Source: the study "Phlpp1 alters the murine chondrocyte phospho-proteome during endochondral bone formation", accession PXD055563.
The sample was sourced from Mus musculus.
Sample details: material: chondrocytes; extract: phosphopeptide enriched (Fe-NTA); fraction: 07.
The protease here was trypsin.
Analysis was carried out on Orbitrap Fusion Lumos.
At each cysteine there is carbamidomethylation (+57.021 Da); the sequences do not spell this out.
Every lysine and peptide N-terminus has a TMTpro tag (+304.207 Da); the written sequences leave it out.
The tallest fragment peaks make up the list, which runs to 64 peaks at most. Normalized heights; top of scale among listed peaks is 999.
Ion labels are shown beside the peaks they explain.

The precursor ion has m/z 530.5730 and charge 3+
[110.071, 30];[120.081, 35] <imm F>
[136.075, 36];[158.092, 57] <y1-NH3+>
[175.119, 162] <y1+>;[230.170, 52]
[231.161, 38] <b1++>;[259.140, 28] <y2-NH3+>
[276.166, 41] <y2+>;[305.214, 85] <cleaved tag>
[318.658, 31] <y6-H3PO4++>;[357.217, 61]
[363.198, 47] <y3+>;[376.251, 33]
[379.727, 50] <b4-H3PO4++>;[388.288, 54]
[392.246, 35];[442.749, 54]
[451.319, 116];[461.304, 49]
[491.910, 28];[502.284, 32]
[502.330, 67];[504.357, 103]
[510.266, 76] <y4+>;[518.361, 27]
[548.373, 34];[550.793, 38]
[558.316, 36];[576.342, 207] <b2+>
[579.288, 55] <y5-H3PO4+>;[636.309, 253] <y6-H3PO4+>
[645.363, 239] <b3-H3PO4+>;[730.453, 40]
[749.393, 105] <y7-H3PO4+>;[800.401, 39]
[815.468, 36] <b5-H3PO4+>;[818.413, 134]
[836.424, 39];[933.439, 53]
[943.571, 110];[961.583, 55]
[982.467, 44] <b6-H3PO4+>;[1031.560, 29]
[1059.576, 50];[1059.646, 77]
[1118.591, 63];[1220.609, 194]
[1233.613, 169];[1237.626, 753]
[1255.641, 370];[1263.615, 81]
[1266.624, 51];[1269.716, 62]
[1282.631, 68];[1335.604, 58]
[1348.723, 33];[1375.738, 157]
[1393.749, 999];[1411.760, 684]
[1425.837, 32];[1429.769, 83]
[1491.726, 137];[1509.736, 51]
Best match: RDS[+79.9663]LGS[+79.9663]FSTR
ID confidence: 0.99
Mods: phosphorylation on S3 and phosphorylation on S6
Backbone bonds with an ion: 6 of 9
Source protein: 182 kDa tankyrase-1-binding protein (Tnks1bp1, P58871)
Position in protein: 864-873
Protein's organism: Mus musculus
Measured neutral mass: 1588.697 Da